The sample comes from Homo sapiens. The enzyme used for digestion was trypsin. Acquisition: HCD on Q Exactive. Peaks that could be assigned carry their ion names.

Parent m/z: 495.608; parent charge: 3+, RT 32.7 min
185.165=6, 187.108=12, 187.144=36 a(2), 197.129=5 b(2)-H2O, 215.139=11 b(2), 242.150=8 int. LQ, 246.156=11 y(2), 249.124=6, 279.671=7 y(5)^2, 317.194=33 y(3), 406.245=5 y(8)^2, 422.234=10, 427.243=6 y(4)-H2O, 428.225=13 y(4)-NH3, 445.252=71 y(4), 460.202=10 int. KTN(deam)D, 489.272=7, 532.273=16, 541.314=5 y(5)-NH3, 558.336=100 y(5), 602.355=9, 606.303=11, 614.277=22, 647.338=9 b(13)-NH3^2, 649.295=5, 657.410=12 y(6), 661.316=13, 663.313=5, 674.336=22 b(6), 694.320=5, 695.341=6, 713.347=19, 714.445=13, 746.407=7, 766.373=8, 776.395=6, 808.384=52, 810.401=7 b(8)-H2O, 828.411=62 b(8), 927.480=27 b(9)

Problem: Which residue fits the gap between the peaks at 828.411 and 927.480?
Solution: The distance between the peaks is 99.069, which fits the residue mass of valine (V), 99.068.

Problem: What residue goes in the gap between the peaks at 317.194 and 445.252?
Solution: The separation is 128.058, consistent with glutamine (Q) at residue mass 128.059.

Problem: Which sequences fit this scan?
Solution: TIKTN(deam)DPGVLQAAR, probability 95%

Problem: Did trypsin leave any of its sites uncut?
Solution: Total missed: 1 (after K3).

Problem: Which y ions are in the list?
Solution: y2, y3, y4, y5, y6 and y8.

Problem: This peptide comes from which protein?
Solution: Cystatin-F (CST7, O76096), residues 41 to 54.